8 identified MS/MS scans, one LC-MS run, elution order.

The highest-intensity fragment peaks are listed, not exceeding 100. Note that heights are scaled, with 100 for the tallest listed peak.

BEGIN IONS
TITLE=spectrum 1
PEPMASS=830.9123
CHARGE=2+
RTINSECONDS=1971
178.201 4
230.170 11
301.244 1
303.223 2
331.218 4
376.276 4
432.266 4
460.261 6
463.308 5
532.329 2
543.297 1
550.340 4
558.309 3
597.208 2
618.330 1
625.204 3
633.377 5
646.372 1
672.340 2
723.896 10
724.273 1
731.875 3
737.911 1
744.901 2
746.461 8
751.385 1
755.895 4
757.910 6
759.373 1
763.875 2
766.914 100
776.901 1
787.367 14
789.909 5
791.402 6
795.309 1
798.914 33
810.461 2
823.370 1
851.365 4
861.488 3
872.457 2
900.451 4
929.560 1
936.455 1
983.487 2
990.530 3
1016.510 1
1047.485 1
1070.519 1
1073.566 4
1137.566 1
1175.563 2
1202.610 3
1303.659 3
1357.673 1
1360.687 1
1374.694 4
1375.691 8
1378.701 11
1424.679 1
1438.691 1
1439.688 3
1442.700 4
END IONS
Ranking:
- (+229.16)-TEM(+15.99)EDLM(+15.99)SSK(+229.16), probability 90%
Chemical formula: C62[13C]8H119N13[15N]2O26S2 | Explained intensity: 37% | Bonds covered: 6 of 9 | Protein's organism: Mus musculus
Annotated peaks: 798.914 -> precursor-CH4SO 2+, 787.367 -> b5-CH4SO, 230.170 -> tag ion, 746.461 -> y5-CH4SO, 460.261 -> b2, 633.377 -> y4-CH4SO, 463.308 -> y2, 550.340 -> y3, 900.451 -> b6-CH4SO, 851.365 -> b5, 432.266 -> a2, 376.276 -> y1, 331.218 -> b1, 861.488 -> y6-CH4SO, 990.530 -> y7-CH4SO, 532.329 -> y3-H2O, 303.223 -> a1, 672.340 -> b4-CH4SO, 810.461 -> y5, 823.370 -> a5, 543.297 -> b3-CH4SO, 1047.485 -> b7-CH4SO, 1137.566 -> y8-CH4SO

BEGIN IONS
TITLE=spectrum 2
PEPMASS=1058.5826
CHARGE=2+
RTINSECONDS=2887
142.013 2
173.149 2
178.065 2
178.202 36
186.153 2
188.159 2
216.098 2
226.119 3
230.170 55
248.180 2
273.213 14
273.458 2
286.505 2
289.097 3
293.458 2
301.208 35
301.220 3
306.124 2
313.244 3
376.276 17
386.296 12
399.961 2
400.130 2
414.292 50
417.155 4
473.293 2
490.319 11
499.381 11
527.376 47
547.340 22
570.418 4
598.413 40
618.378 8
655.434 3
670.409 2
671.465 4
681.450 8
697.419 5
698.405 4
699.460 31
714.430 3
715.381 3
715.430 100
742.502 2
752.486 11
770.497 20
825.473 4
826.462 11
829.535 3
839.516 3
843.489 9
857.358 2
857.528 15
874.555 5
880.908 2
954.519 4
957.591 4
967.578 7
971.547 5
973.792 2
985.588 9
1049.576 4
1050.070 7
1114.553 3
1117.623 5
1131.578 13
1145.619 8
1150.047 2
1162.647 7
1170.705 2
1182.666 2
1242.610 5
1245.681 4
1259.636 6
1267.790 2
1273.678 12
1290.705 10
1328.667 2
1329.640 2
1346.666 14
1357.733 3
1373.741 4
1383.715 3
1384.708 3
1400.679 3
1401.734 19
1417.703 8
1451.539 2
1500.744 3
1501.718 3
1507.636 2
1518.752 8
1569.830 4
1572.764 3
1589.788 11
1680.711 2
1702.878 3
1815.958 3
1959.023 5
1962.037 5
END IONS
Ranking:
- (+229.16)-ALLATASQC(+57.02)QQPAGNK(+229.16), probability 99%
Chemical formula: C84[13C]8H156N24[15N]2O28S | Explained intensity: 85% | Bonds covered: 15 of 15 | Protein's organism: Mus musculus
Annotated peaks: 715.430 -> y5, 230.170 -> tag ion, 414.292 -> b2, 527.376 -> b3, 598.413 -> b4, 301.208 -> b1, 699.460 -> b5, 547.340 -> y3, 770.497 -> b6, 1401.734 -> b11, 376.276 -> y1, 857.528 -> b7, 273.213 -> a1, 1346.666 -> y10, 1131.578 -> y8, 386.296 -> a2, 1273.678 -> b10, 826.462 -> y6-NH3, 490.319 -> y2, 499.381 -> a3, 1589.788 -> y13, 752.486 -> b6-H2O, 843.489 -> y6, 985.588 -> b8, 1417.703 -> y11, 1145.619 -> b9, 681.450 -> b5-H2O, 1518.752 -> y12, 618.378 -> y4, 1050.070 -> precursor-NH3 2+, 967.578 -> b8-H2O, 1259.636 -> y9, 971.547 -> y7, 1242.610 -> y9-NH3, 1117.623 -> a9, 1245.681 -> a10, 1569.830 -> b13, 698.405 -> y5-NH3, 957.591 -> a8, 671.465 -> a5, 1049.576 -> precursor-H2O 2+, 1373.741 -> a11, 570.418 -> a4, 417.155 -> int QC(+57.02)Q, 954.519 -> y7-NH3, 1400.679 -> y11-NH3, 1500.744 -> y12-H2O, 289.097 -> int QC(+57.02), 1114.553 -> y8-NH3, 1815.958 -> y15, 1384.708 -> b11-NH3, 1501.718 -> y12-NH3, 1383.715 -> b11-H2O, 226.119 -> int QP, 1572.764 -> y13-NH3, 1702.878 -> y14, 839.516 -> b7-H2O, 829.535 -> a7, 1328.667 -> y10-H2O, 1329.640 -> y10-NH3, 473.293 -> y2-NH3, 742.502 -> a6, 216.098 -> int SQ

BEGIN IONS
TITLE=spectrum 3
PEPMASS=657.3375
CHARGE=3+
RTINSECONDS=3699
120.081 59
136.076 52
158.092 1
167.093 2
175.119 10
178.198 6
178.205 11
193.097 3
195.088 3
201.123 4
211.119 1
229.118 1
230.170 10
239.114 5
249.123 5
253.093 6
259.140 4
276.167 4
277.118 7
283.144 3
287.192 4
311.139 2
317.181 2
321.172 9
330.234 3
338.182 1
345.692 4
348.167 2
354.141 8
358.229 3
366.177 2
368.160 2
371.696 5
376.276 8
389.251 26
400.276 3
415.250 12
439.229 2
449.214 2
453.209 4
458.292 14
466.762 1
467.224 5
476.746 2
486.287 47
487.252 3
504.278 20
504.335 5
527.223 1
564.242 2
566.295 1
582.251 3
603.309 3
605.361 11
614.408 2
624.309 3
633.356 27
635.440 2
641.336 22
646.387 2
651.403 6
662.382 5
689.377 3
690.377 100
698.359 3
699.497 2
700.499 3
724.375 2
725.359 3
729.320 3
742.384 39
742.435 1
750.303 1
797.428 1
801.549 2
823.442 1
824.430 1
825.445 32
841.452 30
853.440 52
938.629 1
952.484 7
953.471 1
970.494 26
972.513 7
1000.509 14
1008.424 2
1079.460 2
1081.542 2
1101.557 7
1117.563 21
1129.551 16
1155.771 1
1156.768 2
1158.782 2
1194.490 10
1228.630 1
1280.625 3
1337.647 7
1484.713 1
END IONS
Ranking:
- (+229.16)-GAGAFGYFEVTHDITR, probability 99%
Chemical formula: C87[13C]4H133N22[15N]O26 | Explained intensity: 87% | Bonds covered: 15 of 15
Annotated peaks: 690.377 -> b6, 120.081 -> imm. F, 853.440 -> b7, 136.076 -> imm. Y, 486.287 -> b4, 742.384 -> y6, 825.445 -> a7, 841.452 -> y7, 633.356 -> b5, 970.494 -> y8, 389.251 -> y3, 641.336 -> y5, 1117.563 -> y9, 504.278 -> y4, 1129.551 -> b9, 1000.509 -> b8, 458.292 -> a4, 415.250 -> b3, 605.361 -> a5, 175.119 -> y1, 230.170 -> tag ion, 321.172 -> y5 2+, 354.141 -> int THD, 277.118 -> int FE, 1101.557 -> a9, 972.513 -> a8, 1337.647 -> y11, 952.484 -> y8-H2O, 253.093 -> int HD, 467.224 -> int EVTH, 239.114 -> int TH, 249.123 -> int FE-CO, 371.696 -> y6 2+, 662.382 -> a6, 201.123 -> int VT, 276.167 -> y2, 453.209 -> int VTHD, 259.140 -> y2-NH3, 287.192 -> b1, 358.229 -> b2, 624.309 -> y5-NH3, 283.144 -> int YF-CO, 1280.625 -> y10, 487.252 -> y4-NH3, 330.234 -> a2, 725.359 -> y6-NH3, 724.375 -> y6-H2O, 476.746 -> y8-H2O 2+, 366.177 -> int HDI, 368.160 -> int FGY, 311.139 -> int YF, 338.182 -> int VTH, 1228.630 -> b10, 953.471 -> y8-NH3, 824.430 -> y7-NH3, 158.092 -> y1-NH3, 211.119 -> int TH-CO, 823.442 -> y7-H2O, 1484.713 -> y12, 229.118 -> int EV

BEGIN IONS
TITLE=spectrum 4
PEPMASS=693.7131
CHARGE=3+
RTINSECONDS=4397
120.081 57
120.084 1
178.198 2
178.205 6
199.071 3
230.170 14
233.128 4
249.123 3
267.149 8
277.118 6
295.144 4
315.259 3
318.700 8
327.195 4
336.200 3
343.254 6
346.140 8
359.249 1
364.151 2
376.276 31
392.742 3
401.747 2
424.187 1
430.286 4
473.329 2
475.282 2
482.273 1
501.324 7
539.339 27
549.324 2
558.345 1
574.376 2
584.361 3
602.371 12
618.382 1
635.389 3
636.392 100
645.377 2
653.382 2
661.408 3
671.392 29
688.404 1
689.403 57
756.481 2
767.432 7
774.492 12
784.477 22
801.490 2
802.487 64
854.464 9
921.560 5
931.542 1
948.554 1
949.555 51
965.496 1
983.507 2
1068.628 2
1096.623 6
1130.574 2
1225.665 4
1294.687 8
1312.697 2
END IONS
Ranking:
- (+229.16)-ISATSIFFESMPYK(+229.16), probability 99%
Chemical formula: C92[13C]8H153N17[15N]2O26S | Explained intensity: 93% | Bonds covered: 13 of 13
Annotated peaks: 636.392 -> y3, 802.487 -> b6, 689.403 -> b5, 120.081 -> imm. F, 949.555 -> b7, 376.276 -> y1, 671.392 -> b5-H2O, 539.339 -> y2, 784.477 -> b6-H2O, 230.170 -> tag ion, 602.371 -> b4, 774.492 -> a6, 854.464 -> y5, 346.140 -> int FES-H2O, 267.149 -> int FF-CO, 1294.687 -> b10-H2O, 318.700 -> y3 2+, 767.432 -> y4, 501.324 -> b3, 277.118 -> int FE, 1096.623 -> b8, 343.254 -> b1, 921.560 -> a7, 295.144 -> int FF, 430.286 -> b2, 1225.665 -> b9, 584.361 -> b4-H2O, 661.408 -> a5, 315.259 -> a1, 249.123 -> int FE-CO, 1312.697 -> b10, 983.507 -> y6, 364.151 -> int FES, 1068.628 -> a8, 473.329 -> a3, 1130.574 -> y7, 574.376 -> a4, 618.382 -> y3-H2O, 931.542 -> b7-H2O, 424.187 -> int FFE, 965.496 -> y6-H2O, 359.249 -> y1-NH3

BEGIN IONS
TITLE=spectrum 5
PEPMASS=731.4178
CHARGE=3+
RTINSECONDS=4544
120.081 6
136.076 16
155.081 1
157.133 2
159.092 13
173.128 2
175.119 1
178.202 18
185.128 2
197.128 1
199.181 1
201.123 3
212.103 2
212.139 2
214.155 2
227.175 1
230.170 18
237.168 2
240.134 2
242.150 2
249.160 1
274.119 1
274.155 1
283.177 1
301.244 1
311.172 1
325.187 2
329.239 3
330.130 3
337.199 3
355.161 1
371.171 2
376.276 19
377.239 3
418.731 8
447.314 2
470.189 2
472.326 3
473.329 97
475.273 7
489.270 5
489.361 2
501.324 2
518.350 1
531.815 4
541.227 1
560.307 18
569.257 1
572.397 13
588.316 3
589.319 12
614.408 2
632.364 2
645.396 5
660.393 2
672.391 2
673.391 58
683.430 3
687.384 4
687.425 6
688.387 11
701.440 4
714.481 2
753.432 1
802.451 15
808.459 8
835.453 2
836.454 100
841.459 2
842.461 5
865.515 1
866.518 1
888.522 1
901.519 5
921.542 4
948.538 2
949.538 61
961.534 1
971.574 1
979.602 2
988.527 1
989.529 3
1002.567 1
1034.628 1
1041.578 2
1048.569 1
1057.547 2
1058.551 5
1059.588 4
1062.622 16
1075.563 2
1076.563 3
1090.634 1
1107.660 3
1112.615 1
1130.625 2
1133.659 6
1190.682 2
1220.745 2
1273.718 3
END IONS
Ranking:
- (+229.16)-VC(+57.02)ALYILAGTVDDVPK(+229.16), probability 99%
Chemical formula: C94[13C]8H168N20[15N]2O28S | Explained intensity: 73% | Bonds covered: 15 of 15 | Protein's organism: Mus musculus
Annotated peaks: 836.454 -> b5, 473.329 -> y2, 949.538 -> b6, 673.391 -> b4, 376.276 -> y1, 560.307 -> b3, 230.170 -> tag ion, 1062.622 -> b7, 136.076 -> imm. Y, 802.451 -> y5, 572.397 -> y3, 808.459 -> y13-NH3 2+, 687.425 -> y4, 1133.659 -> b8, 901.519 -> y6, 489.270 -> b2, 645.396 -> a4, 1059.588 -> y8, 921.542 -> a6, 201.123 -> int TV, 330.130 -> int VDD, 1273.718 -> b10-H2O, 329.239 -> b1, 173.128 -> int TV-CO, 1041.578 -> y8-H2O, 242.150 -> int LAG, 185.128 -> int AL, 1190.682 -> b9, 157.133 -> int AL-CO, 1130.625 -> y9, 237.168 -> y2 2+, 1112.615 -> y9-H2O, 301.244 -> a1, 227.175 -> int IL, 1034.628 -> a7, 199.181 -> int IL-CO, 1002.567 -> y7, 197.128 -> int VP

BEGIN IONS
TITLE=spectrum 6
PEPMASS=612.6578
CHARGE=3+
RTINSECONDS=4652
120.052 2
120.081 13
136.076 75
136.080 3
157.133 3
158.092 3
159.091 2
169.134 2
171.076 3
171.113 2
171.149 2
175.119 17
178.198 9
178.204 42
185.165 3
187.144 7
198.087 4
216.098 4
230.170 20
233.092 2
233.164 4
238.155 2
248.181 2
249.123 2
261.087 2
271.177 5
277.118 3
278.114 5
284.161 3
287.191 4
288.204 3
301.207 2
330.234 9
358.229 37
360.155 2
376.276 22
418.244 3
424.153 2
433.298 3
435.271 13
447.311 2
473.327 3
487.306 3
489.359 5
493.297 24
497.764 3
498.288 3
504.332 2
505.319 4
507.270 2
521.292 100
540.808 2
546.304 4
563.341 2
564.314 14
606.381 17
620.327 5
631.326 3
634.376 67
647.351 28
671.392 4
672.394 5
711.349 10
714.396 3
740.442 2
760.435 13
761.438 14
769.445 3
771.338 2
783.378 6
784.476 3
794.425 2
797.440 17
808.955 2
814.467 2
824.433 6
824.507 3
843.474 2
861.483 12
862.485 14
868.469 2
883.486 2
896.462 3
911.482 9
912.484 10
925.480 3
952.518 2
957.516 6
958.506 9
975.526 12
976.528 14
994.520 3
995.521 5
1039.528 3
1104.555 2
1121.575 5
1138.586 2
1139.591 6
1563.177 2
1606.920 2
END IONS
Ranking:
- (+229.16)-GAYIYNTLM(+15.99)EFIR, probability 99%
Chemical formula: C82[13C]4H131N18[15N]O23S | Explained intensity: 69% | Bonds covered: 12 of 12 | Protein's organism: Mus musculus
Annotated peaks: 521.292 -> b3, 136.076 -> imm. Y, 634.376 -> b4, 358.229 -> b2, 647.351 -> y5-CH4SO, 493.297 -> a3, 230.170 -> tag ion, 797.440 -> b5, 175.119 -> y1, 606.381 -> a4, 976.528 -> y8-CH4SO isotope, 564.314 -> y4, 760.435 -> y6-CH4SO, 120.081 -> imm. F, 435.271 -> y3, 975.526 -> y8-CH4SO, 861.483 -> y7-CH4SO, 711.349 -> y5, 912.484 -> b6 isotope, 911.482 -> b6, 330.234 -> a2, 824.433 -> y6, 271.177 -> y2-NH3, 278.114 -> int YN, 287.191 -> b1, 546.304 -> y4-H2O, 198.087 -> int NT-H2O, 216.098 -> int NT, 769.445 -> a5, 288.204 -> y2, 994.520 -> b7-H2O, 925.480 -> y7, 418.244 -> y3-NH3, 277.118 -> int EF, 1039.528 -> y8, 158.092 -> y1-NH3, 1138.586 -> y9-CH4SO, 883.486 -> a6, 424.153 -> int M(+15.99)EF, 249.123 -> int EF-CO

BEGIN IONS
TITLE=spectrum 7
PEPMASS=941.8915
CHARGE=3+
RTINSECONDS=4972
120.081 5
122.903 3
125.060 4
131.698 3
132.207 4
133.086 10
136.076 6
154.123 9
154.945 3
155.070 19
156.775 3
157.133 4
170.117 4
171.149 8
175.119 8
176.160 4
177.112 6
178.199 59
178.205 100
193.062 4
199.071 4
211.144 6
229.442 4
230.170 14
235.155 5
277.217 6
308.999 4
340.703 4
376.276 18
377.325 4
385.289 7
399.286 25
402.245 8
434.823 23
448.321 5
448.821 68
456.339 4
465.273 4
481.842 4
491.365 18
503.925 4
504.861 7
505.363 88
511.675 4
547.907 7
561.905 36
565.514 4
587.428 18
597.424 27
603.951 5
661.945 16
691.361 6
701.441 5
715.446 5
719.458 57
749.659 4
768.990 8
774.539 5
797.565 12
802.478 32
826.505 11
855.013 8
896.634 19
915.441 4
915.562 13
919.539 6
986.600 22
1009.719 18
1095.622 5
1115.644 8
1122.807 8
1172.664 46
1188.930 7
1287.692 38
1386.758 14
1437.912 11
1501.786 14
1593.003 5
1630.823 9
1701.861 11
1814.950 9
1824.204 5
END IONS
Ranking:
- (+229.16)-K(+229.16)PLVIIAEDVDGEALSTLVLNR, probability 99%
Chemical formula: C121[13C]8H221N29[15N]2O38 | Explained intensity: 61% | Bonds covered: 17 of 21 | Protein's organism: Mus musculus
Annotated peaks: 505.363 -> b5 2+, 448.821 -> b4 2+, 719.458 -> b9 2+, 1172.664 -> y11, 1287.692 -> y12, 561.905 -> b6 2+, 802.478 -> y7, 597.424 -> b7 2+, 399.286 -> b3 2+, 986.600 -> y9, 896.634 -> b4, 1009.719 -> b5, 587.428 -> b1, 661.945 -> b8 2+, 1386.758 -> y13, 230.170 -> tag ion, 1501.786 -> y14, 915.562 -> y8, 797.565 -> b3, 826.505 -> b11 2+, 1701.861 -> y16, 1437.912 -> b9, 1630.823 -> y15, 1814.950 -> y17, 855.013 -> b12 2+, 175.119 -> y1, 402.245 -> y3, 1122.807 -> b6, 768.990 -> b10 2+, 1115.644 -> y10, 919.539 -> b13 2+, 211.144 -> int PL, 715.446 -> y6

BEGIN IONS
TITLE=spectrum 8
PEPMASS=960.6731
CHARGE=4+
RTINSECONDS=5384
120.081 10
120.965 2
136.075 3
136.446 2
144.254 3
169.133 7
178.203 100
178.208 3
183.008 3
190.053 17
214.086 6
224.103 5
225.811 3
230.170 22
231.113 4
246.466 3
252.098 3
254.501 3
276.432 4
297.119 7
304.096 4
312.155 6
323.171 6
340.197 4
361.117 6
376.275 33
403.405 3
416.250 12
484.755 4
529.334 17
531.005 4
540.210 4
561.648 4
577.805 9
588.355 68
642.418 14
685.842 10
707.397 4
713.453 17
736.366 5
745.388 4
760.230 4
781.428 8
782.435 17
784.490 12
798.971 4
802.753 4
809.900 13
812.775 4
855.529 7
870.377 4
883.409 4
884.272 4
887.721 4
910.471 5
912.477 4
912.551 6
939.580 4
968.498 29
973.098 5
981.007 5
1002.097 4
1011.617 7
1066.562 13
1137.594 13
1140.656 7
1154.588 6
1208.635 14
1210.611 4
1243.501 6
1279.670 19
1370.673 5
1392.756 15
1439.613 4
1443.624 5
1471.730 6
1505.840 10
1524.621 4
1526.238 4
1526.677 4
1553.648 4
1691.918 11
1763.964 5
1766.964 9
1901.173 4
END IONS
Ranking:
- (+42.01)-M(+15.99)NGPVDGLC(+57.02)DHSLSEEGAFM(+15.99)FTSESVGEGHPDK(+229.16), probability 90%
Chemical formula: C158[13C]4H244N41[15N]O60S3 | Explained intensity: 38% | Bonds covered: 12 of 32 | Protein's organism: Mus musculus
Annotated peaks: 588.355 -> y3, 376.275 -> y1, 968.498 -> y7, 230.170 -> tag ion, 782.435 -> y5, 190.053 -> b1, 809.900 -> y13 2+, 120.081 -> imm. F, 685.842 -> y11 2+, 577.805 -> y9 2+, 297.119 -> b3-CH4SO, 312.155 -> int PVD, 361.117 -> b3, 1154.588 -> y9, 1471.730 -> y12, 1370.673 -> y11, 736.366 -> y12 2+, 304.096 -> b2, 1524.621 -> b14-NH3, 883.409 -> y14 2+, 540.210 -> b5-NH3, 484.755 -> y7 2+, 707.397 -> y4-H2O

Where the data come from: The sample under study is from Mus musculus. The sample: run type: fraction series; material: liver; genotype: Hlcs floxed; time: 24 h fasted; tmt mix: eGFP-injected control and iCre-injected Hlcs liver knockout; fraction: 12. Protein digestion was performed with trypsin. The fragmentation method was HCD, and the measurements were made on Orbitrap Fusion Lumos.